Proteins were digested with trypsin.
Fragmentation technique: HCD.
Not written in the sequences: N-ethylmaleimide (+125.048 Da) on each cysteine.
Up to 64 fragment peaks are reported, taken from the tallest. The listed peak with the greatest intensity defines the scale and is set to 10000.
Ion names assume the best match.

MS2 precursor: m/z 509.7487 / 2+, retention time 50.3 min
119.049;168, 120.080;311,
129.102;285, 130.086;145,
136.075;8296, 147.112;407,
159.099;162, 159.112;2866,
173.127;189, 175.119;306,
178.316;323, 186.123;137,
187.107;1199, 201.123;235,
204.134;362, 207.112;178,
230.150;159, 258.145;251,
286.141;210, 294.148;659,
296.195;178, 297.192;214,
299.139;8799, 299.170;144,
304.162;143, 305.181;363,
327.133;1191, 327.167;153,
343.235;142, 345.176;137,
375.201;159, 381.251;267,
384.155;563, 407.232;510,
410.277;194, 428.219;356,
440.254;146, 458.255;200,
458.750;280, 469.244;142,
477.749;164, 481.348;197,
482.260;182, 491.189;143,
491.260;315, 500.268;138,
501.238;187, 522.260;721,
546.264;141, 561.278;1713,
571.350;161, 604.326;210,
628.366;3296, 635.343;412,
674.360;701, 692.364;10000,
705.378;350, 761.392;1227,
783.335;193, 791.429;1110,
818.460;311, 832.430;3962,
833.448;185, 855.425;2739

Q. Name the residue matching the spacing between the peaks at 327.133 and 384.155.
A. Taking the difference yields 57.022, in agreement with glycine (G), residue mass 57.021.

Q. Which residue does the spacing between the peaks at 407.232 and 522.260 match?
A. Delta = 115.028; match: aspartate (D) (residue mass 115.027).

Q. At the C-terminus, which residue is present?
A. That is lysine (K).

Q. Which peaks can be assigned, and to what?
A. y1-H2O = 129.102 | y1-NH3 = 130.086 | Imm-Y = 136.075 | y1 = 147.112 | y2-CH4SO = 230.150 | int GLD = 286.141 | y2 = 294.148 | a2 = 299.139 | b2 = 327.133 | y3-CH4SO = 343.235 | b3 = 384.155 | y3 = 407.232 | y7²⁺ = 428.219 | p-CH4SO²⁺ = 477.749 | p-NH3²⁺ = 501.238 | y4 = 522.260 | y6-CH4SO = 628.366 | y5 = 635.343 | y6-H2O = 674.360 | y6 = 692.364 | y7-CH4SO = 791.429 | y7 = 855.425

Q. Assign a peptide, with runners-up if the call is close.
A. YYGLDLM(ox)K (0.99)
Further peaks fit a co-eluting peptide: SVASIWAER [z=2] - y1 = 175.119 | b2 = 187.107 | b3 = 258.145 | y2 = 304.162 | b4 = 345.176 | y3 = 375.201 | y4 = 561.278 | y6 = 761.392 | y7 = 832.430